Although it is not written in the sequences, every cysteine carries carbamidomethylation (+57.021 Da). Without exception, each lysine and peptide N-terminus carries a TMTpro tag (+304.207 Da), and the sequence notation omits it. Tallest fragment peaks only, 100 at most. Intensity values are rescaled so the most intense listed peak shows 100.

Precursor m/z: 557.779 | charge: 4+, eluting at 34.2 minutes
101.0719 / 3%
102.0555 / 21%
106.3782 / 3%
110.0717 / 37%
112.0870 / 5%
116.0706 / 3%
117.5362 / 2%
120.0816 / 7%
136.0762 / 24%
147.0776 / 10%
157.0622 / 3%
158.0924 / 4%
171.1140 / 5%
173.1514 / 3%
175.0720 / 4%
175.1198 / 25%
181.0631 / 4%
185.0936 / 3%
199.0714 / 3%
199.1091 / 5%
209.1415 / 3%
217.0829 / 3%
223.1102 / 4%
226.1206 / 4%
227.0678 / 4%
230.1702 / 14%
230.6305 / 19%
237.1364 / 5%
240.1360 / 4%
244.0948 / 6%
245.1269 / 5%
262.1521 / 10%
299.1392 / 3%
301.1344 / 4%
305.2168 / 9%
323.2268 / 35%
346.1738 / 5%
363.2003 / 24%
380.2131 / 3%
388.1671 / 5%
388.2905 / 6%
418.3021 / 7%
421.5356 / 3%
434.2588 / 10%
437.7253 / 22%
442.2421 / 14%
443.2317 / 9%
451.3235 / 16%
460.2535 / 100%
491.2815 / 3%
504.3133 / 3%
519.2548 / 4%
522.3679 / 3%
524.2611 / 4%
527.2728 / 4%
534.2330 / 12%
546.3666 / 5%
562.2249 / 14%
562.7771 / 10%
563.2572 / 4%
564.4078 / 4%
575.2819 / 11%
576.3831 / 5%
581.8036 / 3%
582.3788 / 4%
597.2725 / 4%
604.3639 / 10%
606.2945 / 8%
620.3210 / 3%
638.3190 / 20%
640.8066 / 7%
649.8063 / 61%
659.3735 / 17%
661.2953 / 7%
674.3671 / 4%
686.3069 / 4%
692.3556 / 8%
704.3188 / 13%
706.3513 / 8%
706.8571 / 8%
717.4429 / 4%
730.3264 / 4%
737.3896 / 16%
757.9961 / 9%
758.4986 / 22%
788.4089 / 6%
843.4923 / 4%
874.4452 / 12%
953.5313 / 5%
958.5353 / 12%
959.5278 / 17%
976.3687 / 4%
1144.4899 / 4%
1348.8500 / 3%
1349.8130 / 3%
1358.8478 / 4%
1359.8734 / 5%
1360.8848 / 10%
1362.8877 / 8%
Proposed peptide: SSSYHVSMDLLEDPTSR 99%
Mods: only the fixed ones
Molecular formula: C88[13C]7H151N23[15N]2O34S
Calculated monoisotopic mass: 2227.0752 Da
Explained intensity: 44%
Bonds covered: 8 of 16
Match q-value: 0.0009
Protein: Sodium channel protein type 2 subunit alpha (Scn2a, B1AWN6)
Observed mass: 2227.087 Da
Residues the ladder does not order: S1-D9
Annotation: {"175.1198": "y(1)", "262.1521": "y(2)", "363.2003": "y(3)", "460.2535": "y(4)", "230.6305": "y(4)++", "575.2819": "y(5)", "704.3188": "y(6)", "649.8063": "b(9)++", "706.3513": "b(10)++", "158.0924": "y(1)-NH3", "245.1269": "y(2)-NH3", "346.1738": "y(3)-NH3", "442.2421": "y(4)-H2O", "443.2317": "y(4)-NH3", "686.3069": "y(6)-H2O", "640.8066": "b(9)-H2O++", "102.0555": "imm. E", "110.0717": "imm. H", "112.0870": "imm. R-NH3", "136.0762": "imm. Y", "305.2168": "cleaved tag", "706.8571": "b(10)++ isotope"}

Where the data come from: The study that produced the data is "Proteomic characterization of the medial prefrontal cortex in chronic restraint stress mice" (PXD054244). The biological source of the sample is Mus musculus. Recorded for this sample: material: medial prefrontal cortex. Enzyme used for proteolysis: trypsin. Acquisition instrument: Orbitrap Fusion Lumos.